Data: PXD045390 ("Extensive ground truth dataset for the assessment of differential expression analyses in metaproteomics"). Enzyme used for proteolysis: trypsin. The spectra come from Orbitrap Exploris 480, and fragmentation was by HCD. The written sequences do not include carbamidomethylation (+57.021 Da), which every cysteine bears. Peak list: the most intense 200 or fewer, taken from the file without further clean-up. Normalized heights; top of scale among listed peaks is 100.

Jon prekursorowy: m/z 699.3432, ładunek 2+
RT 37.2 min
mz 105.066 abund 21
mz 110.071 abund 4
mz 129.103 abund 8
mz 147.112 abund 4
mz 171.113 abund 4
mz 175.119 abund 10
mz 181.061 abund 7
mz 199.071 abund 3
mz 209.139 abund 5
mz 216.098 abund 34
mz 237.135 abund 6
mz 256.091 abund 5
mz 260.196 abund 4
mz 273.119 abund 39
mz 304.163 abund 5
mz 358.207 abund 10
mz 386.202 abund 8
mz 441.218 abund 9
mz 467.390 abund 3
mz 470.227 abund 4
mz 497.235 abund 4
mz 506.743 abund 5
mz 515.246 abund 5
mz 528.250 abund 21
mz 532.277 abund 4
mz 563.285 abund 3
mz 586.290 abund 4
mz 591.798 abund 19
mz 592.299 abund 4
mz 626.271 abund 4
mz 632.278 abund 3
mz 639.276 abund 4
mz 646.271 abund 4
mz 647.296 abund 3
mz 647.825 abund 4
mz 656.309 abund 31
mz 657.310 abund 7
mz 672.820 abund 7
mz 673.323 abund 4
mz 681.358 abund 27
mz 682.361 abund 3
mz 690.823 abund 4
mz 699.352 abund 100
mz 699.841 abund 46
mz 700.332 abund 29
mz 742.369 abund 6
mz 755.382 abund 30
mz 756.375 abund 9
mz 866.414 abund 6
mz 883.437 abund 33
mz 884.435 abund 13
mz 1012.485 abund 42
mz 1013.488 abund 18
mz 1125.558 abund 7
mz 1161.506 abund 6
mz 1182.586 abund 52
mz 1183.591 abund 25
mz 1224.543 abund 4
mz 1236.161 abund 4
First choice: SQGLEQVQSHER [0.99]
Modifications: none
Elemental formula: C56H92N20O22
Precursor error: +1.7 ppm
Intensity explained: 59%
Bonds covered: 10 of 11
Peak labels:
* 110.071 = H immonium
* 171.113 = int(GL)
* 175.119 = y1
* 199.071 = b2-NH3
* 216.098 = b2
* 256.091 = b3-NH3
* 273.119 = b3
* 304.163 = y2
* 358.207 = a4
* 386.202 = b4
* 441.218 = y3
* 497.235 = b5-H2O
* 506.743 = y8 2+
* 515.246 = b5
* 528.250 = y4
* 563.285 = y9 2+
* 591.798 = y10 2+
* 592.299 = y10 2+ isotope
* 626.271 = b6-NH3
* 656.309 = y5
* 657.310 = y5 isotope
* 690.823 = prec-NH3 2+
* 742.369 = b7
* 755.382 = y6
* 866.414 = y7-NH3
* 883.437 = y7
* 884.435 = y7 isotope
* 1012.485 = y8
* 1013.488 = y8 isotope
* 1125.558 = y9
* 1182.586 = y10
* 1183.591 = y10 isotope